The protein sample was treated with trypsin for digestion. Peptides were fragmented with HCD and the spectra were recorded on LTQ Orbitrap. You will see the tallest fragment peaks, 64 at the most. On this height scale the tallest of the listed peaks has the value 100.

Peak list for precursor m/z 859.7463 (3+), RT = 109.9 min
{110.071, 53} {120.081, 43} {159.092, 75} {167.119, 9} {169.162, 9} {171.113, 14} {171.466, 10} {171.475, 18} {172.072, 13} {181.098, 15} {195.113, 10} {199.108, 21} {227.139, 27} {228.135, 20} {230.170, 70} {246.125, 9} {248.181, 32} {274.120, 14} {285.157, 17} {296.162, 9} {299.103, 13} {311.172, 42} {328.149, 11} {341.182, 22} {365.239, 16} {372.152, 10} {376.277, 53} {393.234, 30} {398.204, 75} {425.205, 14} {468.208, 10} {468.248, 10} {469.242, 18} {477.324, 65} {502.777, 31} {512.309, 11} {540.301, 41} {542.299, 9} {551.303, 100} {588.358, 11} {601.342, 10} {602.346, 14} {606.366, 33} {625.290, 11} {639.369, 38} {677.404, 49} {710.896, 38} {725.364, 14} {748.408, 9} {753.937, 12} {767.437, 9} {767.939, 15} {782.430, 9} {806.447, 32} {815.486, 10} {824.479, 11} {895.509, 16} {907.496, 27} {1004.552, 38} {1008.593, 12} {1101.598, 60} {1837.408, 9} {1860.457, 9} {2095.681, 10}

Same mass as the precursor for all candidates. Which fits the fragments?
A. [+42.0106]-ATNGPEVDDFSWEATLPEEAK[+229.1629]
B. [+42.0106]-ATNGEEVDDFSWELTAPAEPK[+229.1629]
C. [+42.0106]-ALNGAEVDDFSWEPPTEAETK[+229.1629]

Best fit: C

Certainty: very strong
Assigned peaks: 376.277 -> y1; 477.324 -> y2; 606.366 -> y3; 677.404 -> y4; 806.447 -> y5; 907.496 -> y6; 1004.552 -> y7; 502.777 -> y7^2+; 1101.598 -> y8; 551.303 -> y8^2+; 227.139 -> b2; 341.182 -> b3; 398.204 -> b4; 469.242 -> b5; 588.358 -> y3-H2O; 542.299 -> y8-H2O^2+; 167.119 -> int(PP-CO); 171.113 -> int(PT-CO); 172.072 -> int(NG); 181.098 -> int(PT-H2O); 195.113 -> int(PP); 199.108 -> int(PT); 228.135 -> int(LN); 246.125 -> int(SW-CO); 274.120 -> int(SW); 285.157 -> int(LNG); 296.162 -> int(PPT); 328.149 -> int(PTE); 372.152 -> int(NGAE); 425.205 -> int(EPPT); 120.081 -> imm. F; 159.092 -> imm. W; 230.170 -> intact tag